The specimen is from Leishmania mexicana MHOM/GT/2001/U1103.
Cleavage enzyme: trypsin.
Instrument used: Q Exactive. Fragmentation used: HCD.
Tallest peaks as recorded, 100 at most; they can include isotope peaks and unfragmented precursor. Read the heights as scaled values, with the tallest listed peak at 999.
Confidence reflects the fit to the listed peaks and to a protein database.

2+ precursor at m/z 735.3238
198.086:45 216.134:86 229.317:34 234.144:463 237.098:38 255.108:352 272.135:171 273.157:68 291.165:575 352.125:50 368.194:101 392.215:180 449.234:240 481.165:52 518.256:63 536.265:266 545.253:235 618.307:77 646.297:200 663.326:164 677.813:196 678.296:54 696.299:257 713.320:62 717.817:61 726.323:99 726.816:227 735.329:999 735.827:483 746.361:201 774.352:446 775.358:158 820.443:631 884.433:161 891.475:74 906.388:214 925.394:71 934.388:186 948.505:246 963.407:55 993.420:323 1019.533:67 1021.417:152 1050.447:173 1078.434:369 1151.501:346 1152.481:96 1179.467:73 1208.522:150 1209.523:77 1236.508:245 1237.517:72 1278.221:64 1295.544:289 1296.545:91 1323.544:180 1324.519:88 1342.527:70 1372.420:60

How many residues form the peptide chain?
The peptide has 13 residues.

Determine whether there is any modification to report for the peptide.
Yes, record carbamidomethylation on C4 and carbamidomethylation on C7.

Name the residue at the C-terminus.
K, lysine.

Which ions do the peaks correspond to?
ion	m/z
y2 +SK	234.144
y3 +G	291.165
y4 +T	392.215
y5 +G	449.234
y6 +S	536.265
y7 +C[Carbamidomethyl]	696.299
y9 +TQ	925.394
y12++ +RLC[Carbamidomethyl]	677.813
b2 +DR	272.135
b4 +LC[Carbamidomethyl]	545.253
b5 +T	646.297
b6 +Q	774.352
b7 +C[Carbamidomethyl]	934.388
b8 +S	1021.417
b9 +G	1078.434
b11 +TG	1236.508
b12 +S	1323.544
y2-H2O	216.134
y3-H2O	273.157
y6-H2O	518.256
y7-H2O	678.296
b2-NH3	255.108
b3-NH3	368.194
a6	746.361
a7	906.388
a8	993.420
a9	1050.447
a12	1295.544
prec-H2O++	726.323
prec-NH3++	726.816
prec++	735.329
prec++ M+1	735.827
b6 M+1	775.358
b11 M+1	1237.517
a12 M+1	1296.545

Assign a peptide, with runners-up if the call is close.
DRLC[Carbamidomethyl]TQC[Carbamidomethyl]SGTGSK, 90%

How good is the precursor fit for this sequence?
Calculation gives m/z 735.3272, hence an error of -4.6 ppm.